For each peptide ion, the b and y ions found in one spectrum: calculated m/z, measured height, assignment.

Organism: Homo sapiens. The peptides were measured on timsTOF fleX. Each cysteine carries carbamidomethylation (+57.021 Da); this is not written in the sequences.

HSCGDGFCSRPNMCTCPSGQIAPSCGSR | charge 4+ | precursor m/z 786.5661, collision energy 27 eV
332.148, 368 <y6(2+)>
367.666, 349 <y7(2+)>
424.208, 392 <y8(2+)>
479.203, 498 <y4>
516.748, 536 <y10(2+)>
566.235, 177 <y5>
582.719, 641 <b10(2+)>
608.791, 402 <y12(2+)>
614.199, 234 <b6>
631.245, 211 <b11(2+)>
663.288, 1000 <y6>
688.267, 297 <b12(2+)>
688.806, 258 <y13(2+)>
734.325, 971 <y7>
739.330, 292 <y14(2+)>
833.802, 521 <b14(2+)>
847.409, 488 <y8>
884.326, 230 <b15(2+)>
921.298, 254 <b8>
964.342, 292 <b16(2+)>
975.468, 139 <y9>
1032.489, 225 <y10>
1056.384, 445 <b18(2+)>
1084.895, 507 <b19(2+)>
1119.521, 172 <y11>
1148.924, 507 <b20(2+)>
1205.466, 387 <b21(2+)>
1216.574, 220 <y12>
1240.985, 201 <b22(2+)>

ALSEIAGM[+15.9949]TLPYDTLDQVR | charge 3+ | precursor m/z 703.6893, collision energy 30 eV
514.287, 674 <b5>
553.777, 1000 <y9(2+)>
585.324, 913 <b6>
630.357, 283 <y5>
789.381, 250 <b8>
798.390, 652 <y14(2+)>
846.432, 630 <y7>
890.429, 620 <b9>
1003.513, 522 <b10>
1009.495, 228 <y8>
1106.548, 446 <y9>

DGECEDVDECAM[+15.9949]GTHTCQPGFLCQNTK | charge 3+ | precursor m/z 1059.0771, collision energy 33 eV
490.262, 1000 <y4>
706.198, 576 <b6>
805.267, 547 <b7>
992.327, 557 <b17(2+)>
1064.519, 264 <y9>
1293.030, 698 <y22(2+)>

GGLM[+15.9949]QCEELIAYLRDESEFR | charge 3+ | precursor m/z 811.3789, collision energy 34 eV
322.187, 397 <y2>
375.170, 79 <b4>
469.720, 1000 <y7(2+)>
503.228, 214 <b5>
538.262, 373 <y4>
607.794, 79 <y9(2+)>
643.312, 905 <y10(2+)>
663.259, 317 <b6>
699.854, 532 <y11(2+)>
756.396, 548 <y12(2+)>
820.918, 476 <y13(2+)>
885.439, 357 <y14(2+)>
965.454, 413 <y15(2+)>
1029.484, 556 <y16(2+)>
1055.975, 397 <b18(2+)>
1103.001, 421 <y17(2+)>
1494.697, 310 <b13>

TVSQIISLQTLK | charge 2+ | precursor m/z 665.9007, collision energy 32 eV
416.214, 906 <b4>
489.303, 425 <y4>
529.298, 396 <b5>
602.387, 509 <y5>
689.419, 368 <y6>
802.503, 1000 <y7>
915.587, 481 <y8>
1043.646, 585 <y9>
1071.604, 594 <b10>
1130.678, 679 <y10>

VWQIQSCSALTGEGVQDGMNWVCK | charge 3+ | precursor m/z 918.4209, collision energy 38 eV
307.143, 1000 <y2>
406.212, 226 <y3>
414.214, 431 <b3>
527.298, 219 <b4>
569.244, 411 <y9(2+)>
618.779, 260 <y10(2+)>
655.356, 466 <b5>
706.334, 315 <y5>
740.321, 733 <y13(2+)>
742.388, 171 <b6>
790.845, 486 <y14(2+)>
847.387, 329 <y15(2+)>
894.396, 62 <y7>
902.419, 151 <b7>
926.422, 452 <y17(2+)>
1009.423, 329 <y8>
1060.488, 329 <b9>
1137.482, 192 <y9>
1170.525, 514 <y21(2+)>
1173.572, 233 <b10>
1293.571, 473 <y11>
1331.641, 68 <b12>